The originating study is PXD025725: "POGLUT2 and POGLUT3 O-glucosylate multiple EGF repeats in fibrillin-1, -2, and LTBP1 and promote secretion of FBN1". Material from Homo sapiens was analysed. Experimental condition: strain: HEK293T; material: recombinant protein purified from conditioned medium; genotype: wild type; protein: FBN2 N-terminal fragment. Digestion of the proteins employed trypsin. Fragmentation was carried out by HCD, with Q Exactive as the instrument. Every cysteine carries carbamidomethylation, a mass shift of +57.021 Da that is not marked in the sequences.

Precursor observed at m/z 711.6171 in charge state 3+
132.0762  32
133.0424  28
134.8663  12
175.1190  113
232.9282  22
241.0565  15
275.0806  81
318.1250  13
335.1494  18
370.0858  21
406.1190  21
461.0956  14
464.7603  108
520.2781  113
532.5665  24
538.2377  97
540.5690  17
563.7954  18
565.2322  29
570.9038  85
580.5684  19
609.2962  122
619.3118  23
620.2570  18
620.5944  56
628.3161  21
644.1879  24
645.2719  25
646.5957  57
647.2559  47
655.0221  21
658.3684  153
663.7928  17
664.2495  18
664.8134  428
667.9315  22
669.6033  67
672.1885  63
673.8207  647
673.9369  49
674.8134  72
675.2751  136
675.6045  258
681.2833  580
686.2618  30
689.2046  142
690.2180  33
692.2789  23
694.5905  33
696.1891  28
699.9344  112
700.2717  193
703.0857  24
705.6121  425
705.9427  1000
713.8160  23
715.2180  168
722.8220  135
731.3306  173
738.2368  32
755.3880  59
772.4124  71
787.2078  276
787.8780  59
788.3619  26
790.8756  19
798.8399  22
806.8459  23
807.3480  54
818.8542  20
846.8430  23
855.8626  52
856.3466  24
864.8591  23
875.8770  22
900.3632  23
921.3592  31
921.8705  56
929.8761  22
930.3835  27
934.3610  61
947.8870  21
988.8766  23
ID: NCMDIDECERNPLLCR + a calcium ion in place of two protons (+37.947 Da) (site open)
Estimated probability: 90%
Source protein: Fibrillin-2 (FBN2, P35556)
Organism: Homo sapiens
Observed mass: 2131.829 Da
Peaks accounted for: 133.0424 imm. C(cam); 175.1190 y(1); 275.0806 b(2); 318.1250 y(2)-NH3; 335.1494 y(2); 406.1190 b(3); 464.7603 y(7)^2; 520.2781 y(8)-H2O^2; 609.2962 y(9)^2; 620.2570 y(14)^3; 658.3684 y(5); 664.8134 y(10)-H2O^2; 673.8207 y(10)^2; 705.6121 parent-H2O^3; 705.9427 parent-NH3^3; 722.8220 y(11)-NH3^2; 731.3306 y(11)^2; 738.2368 b(11)^2; 755.3880 y(6)-NH3; 772.4124 y(6); 787.2078 b(6); 787.8780 y(12)^2; 921.3592 y(14)-NH3^2; 929.8761 y(14)^2; 930.3835 y(14)^2 13C